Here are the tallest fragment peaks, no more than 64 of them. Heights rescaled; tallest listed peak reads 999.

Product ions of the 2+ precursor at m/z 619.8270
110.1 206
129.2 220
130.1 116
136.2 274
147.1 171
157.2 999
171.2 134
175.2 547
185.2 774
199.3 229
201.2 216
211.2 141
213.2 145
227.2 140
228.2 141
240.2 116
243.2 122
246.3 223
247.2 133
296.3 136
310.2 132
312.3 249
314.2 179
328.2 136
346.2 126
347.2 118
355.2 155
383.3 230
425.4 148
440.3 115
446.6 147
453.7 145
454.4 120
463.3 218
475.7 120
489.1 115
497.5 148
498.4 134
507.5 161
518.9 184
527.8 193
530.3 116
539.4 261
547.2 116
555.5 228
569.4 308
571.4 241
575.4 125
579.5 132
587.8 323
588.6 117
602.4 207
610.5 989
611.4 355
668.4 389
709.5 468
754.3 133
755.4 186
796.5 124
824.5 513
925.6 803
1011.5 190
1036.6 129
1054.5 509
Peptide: ALETDVANLHR
P(correct): 99%
Precursor error: -1.7 ppm; Bond coverage: 9 of 10; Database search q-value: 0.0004; Observed mass: 1237.639 Da; Residues the ladder does not order: A1-L2
Peak annotations:
110.1	imm. H
157.2	a2
175.2	y1
185.2	b2
296.3	b3-H2O
312.3	y2
314.2	b3
355.2	y6(2+)
425.4	y3
463.3	y8(2+)
530.3	b5
539.4	y4
610.5	y5
709.5	y6
796.5	b8-H2O
824.5	y7
925.6	y8
1036.6	y9-H2O or a10
1054.5	y9

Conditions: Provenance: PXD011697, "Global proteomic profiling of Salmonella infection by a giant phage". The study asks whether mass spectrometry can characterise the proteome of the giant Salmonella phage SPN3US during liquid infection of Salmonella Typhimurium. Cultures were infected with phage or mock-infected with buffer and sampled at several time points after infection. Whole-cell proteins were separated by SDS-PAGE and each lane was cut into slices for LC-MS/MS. Sample conditions: organism: Salmonella enterica serovar Typhimurium; material: cells; medium: M9CA medium with glucose. Cleavage enzyme: trypsin. The instrument used was Orbitrap Fusion Lumos. The fragment scans are low resolution (about ±0.5 m/z).